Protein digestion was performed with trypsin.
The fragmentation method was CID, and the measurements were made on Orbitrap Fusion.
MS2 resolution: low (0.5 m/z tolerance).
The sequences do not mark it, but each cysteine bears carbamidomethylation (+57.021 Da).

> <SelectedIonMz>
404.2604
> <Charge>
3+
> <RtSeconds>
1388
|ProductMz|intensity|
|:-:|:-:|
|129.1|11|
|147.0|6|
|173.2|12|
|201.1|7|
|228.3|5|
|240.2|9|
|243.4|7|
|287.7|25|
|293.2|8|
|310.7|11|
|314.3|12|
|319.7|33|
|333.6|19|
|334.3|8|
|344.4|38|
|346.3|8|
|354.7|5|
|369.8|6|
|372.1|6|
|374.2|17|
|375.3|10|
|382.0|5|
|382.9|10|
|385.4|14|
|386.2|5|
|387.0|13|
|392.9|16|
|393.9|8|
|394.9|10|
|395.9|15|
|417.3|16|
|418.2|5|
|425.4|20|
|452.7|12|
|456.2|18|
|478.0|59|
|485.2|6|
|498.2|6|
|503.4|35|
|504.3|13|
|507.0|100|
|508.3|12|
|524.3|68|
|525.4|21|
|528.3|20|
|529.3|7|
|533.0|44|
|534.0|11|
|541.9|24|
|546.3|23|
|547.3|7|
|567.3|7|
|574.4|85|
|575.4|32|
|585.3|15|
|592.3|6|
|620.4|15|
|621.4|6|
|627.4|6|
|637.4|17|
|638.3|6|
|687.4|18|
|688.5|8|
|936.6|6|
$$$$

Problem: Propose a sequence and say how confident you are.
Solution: KQPAVIAEVKK
Estimated probability: 99%
Not ruled out: nothing close

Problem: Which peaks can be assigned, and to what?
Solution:
* 129.1 = y1-H2O or b2 2+
* 147.0 = y1
* 240.2 = b2-NH3
* 287.7 = y5 2+
* 310.7 = b6-NH3 2+ or b6-H2O 2+
* 319.7 = b6 2+
* 344.4 = y6 2+
* 354.7 = b7 2+
* 374.2 = y3
* 478.0 = y9 2+
* 485.2 = y4-H2O
* 503.4 = y4
* 504.3 = y4 13C
* 524.3 = b5
* 525.4 = b5 13C
* 533.0 = b10 2+
* 541.9 = y10 2+
* 574.4 = y5
* 575.4 = y5 13C
* 637.4 = b6
* 638.3 = b6 13C
* 687.4 = y6
* 688.5 = y6 13C

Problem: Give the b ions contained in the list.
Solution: b5, b6, b7 and b10.